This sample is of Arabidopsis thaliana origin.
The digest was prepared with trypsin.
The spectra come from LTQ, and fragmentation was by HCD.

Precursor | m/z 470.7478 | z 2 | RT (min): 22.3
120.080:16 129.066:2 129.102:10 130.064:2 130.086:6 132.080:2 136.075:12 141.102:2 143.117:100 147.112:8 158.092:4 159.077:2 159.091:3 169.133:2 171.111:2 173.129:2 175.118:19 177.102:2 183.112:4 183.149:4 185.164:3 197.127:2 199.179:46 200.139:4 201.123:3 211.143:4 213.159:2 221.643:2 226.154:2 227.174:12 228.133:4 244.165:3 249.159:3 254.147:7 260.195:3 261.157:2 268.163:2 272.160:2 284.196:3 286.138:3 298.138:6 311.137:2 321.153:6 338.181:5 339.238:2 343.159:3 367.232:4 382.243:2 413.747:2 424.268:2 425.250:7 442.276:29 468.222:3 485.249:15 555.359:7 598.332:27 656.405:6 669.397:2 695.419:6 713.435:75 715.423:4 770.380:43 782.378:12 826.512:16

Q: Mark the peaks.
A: y1 at 175.118, y2 at 338.181, y3 at 485.249, y4 at 598.332, y6 at 770.380, b1 at 171.111, b2 at 228.133, b3 at 343.159, y1-NH3 at 158.092, y2-NH3 at 321.153, y3-NH3 at 468.222, a1 at 143.117, a2 at 200.139, internal LF at 261.157, internal GDL at 286.138, internal FY at 311.137, imm(F) at 120.080, imm(Y) at 136.075

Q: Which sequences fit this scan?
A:
1. (cam)-LGDLFYR (85%)

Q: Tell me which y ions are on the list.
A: y1, y2, y3, y4 and y6.